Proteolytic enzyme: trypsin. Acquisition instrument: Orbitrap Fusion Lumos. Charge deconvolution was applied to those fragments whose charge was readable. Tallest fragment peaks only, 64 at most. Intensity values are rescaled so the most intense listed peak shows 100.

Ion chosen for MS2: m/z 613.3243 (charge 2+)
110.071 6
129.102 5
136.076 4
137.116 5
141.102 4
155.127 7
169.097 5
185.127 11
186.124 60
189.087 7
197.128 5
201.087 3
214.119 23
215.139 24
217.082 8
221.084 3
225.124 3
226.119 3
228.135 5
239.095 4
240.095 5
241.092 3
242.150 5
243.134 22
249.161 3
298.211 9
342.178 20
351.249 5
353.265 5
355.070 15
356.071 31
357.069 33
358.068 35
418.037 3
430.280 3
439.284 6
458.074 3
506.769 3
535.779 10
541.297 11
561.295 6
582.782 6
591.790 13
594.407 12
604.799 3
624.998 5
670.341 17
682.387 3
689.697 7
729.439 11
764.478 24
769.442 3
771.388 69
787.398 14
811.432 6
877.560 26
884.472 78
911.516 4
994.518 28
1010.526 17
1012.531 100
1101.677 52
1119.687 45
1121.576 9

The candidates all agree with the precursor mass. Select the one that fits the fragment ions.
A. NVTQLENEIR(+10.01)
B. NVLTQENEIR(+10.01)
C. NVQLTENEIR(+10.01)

Option C, NVQLTENEIR(+10.01).

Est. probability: 0.99
Annotation: y1 185.13, a2 186.12, int LT-H2O 197.13, b2 214.12, int LT 215.14, int EI-H2O 225.12, int VQ 228.14, int QL 242.15, int EI 243.13, y2 298.21, b3 342.18, y8^2+ 506.77, y4 541.30, y5 670.34, y6 771.39, y7 884.47, y8-H2O 994.52, y8 1012.53